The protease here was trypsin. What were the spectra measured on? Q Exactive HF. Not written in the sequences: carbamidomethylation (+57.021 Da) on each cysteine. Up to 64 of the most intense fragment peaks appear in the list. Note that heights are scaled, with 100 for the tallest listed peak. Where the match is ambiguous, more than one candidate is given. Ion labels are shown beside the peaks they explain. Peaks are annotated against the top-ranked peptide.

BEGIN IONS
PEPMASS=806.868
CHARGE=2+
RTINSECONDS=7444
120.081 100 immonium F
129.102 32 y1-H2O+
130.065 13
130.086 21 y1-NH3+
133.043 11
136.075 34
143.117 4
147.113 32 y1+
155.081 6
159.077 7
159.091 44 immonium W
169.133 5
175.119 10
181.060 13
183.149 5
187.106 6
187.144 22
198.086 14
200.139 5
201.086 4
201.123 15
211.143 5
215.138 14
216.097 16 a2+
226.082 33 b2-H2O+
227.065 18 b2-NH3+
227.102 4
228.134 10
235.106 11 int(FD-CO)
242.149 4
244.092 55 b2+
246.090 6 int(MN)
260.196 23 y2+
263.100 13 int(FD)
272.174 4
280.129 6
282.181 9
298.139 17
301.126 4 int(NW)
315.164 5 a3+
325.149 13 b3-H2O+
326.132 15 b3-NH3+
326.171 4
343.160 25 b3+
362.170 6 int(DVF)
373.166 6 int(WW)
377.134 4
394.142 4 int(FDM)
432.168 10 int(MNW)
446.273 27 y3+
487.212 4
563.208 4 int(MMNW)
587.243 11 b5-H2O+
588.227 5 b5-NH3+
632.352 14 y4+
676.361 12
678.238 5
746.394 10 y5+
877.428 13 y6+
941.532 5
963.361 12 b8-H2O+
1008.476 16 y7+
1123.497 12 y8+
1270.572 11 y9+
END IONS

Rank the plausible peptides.
1. QDVFDMMNWWLK, 0.99

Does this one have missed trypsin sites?
Zero missed sites.